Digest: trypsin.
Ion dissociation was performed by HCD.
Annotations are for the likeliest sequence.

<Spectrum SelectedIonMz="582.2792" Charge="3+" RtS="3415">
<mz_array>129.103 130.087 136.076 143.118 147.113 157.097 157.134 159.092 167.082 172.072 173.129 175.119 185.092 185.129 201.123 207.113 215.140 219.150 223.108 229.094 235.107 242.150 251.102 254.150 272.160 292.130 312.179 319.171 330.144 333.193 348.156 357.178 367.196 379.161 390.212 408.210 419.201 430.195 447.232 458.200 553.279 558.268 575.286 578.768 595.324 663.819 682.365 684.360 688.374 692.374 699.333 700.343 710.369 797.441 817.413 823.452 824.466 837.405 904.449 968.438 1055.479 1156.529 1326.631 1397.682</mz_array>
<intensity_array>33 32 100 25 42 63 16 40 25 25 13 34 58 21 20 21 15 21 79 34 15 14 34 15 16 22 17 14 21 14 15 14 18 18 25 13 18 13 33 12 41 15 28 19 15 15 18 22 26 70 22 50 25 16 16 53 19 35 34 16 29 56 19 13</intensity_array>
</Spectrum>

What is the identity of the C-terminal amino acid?
Lysine, i.e. K.

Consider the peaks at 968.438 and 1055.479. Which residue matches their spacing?
The two peaks differ by 87.041; this matches serine (S), residue mass 87.032.

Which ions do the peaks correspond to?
[(129.103, "y1-H2O"), (130.087, "y1-NH3"), (136.076, "imm(Y)"), (147.113, "y1"), (157.097, "a2"), (159.092, "imm(W)"), (167.082, "b2-H2O"), (185.092, "b2"), (207.113, "internal YA-CO"), (215.140, "internal IT"), (223.108, "internal SY-CO"), (235.107, "internal YA"), (242.150, "internal AGI"), (251.102, "internal SY"), (254.150, "internal GIT-H2O"), (272.160, "internal GIT"), (292.130, "internal YAG"), (330.144, "b3-H2O"), (333.193, "y2"), (348.156, "b3"), (379.161, "internal SYAG"), (390.212, "y3"), (419.201, "y6++"), (458.200, "b5-H2O"), (553.279, "y4"), (578.768, "y9++"), (663.819, "y11++"), (699.333, "y12++"), (700.343, "y5"), (837.405, "y6"), (968.438, "y7"), (1055.479, "y8"), (1156.529, "y9"), (1326.631, "y11"), (1397.682, "y12")]

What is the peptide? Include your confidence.
PSYAGITSMHFYGWK
Posterior probability: 99%